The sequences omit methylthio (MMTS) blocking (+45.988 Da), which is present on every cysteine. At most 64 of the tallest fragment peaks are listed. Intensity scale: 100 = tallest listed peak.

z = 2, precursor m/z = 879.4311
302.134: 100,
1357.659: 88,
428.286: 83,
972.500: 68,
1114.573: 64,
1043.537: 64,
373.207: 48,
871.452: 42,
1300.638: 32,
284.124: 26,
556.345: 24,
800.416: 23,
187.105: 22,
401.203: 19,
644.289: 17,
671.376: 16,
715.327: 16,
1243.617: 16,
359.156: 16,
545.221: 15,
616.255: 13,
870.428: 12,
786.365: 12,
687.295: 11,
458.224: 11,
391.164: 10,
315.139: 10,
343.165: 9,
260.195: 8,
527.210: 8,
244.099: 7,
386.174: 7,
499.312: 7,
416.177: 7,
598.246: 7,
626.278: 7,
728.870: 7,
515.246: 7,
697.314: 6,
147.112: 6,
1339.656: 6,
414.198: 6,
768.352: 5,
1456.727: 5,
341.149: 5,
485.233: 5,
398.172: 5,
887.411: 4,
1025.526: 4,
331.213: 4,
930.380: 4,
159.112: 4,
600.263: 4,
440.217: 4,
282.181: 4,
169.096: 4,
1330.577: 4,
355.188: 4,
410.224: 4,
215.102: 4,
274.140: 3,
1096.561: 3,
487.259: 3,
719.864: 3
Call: VSDVGGEAATAEDGAPALK [0.99]
Mods: none; Formula: C73H120N20O30; Theoretical neutral mass: 1756.8479 Da; Mass error: -0.2 ppm; Share of listed intensity explained: 86%; Backbone bonds with an ion: 15 of 18; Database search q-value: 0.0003; Protein match: Prothymosin alpha-like (HPBE_LOCUS20788, A0A183GEM2); Residues: 101-119; Protein's organism: Heligmosomoides polygyrus; Precursor neutral mass: 1756.848 Da; Order not fixed by the main ion series: V1-S2, G14-A15, P16-A17
Peaks accounted for:
147.112 → y1+
159.112 → a2+
169.096 → b2-H2O+
187.105 → b2+
215.102 → DV internal
260.195 → y2+
274.140 → a3+
282.181 → PAL internal
284.124 → b3-H2O+
302.134 → b3+
341.149 → DGAP internal
359.156 → SDVG internal
373.207 → a4+
401.203 → b4+
428.286 → y4+
440.217 → b5-H2O+
458.224 → b5+
515.246 → b6+
556.345 → y6+
626.278 → b7-H2O+
644.289 → b7+
671.376 → y7+
697.314 → b8-H2O+
715.327 → b8+
719.864 → y16-H2O++
728.870 → y16++
768.352 → b9-H2O+
786.365 → b9+
800.416 → y8+
870.428 → precursor-H2O++
871.452 → y9+
887.411 → b10+
972.500 → y10+
1025.526 → y11-H2O+
1043.537 → y11+
1096.561 → y12-H2O+
1114.573 → y12+
1243.617 → y13+
1300.638 → y14+
1330.577 → b15+
1339.656 → y15-H2O+
1357.659 → y15+
1456.727 → y16+

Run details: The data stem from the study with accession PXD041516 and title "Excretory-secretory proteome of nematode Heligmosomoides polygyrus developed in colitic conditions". The sample was sourced from Heligmosomoides polygyrus bakeri. The protease here was trypsin. Instrument used: LTQ Orbitrap Elite.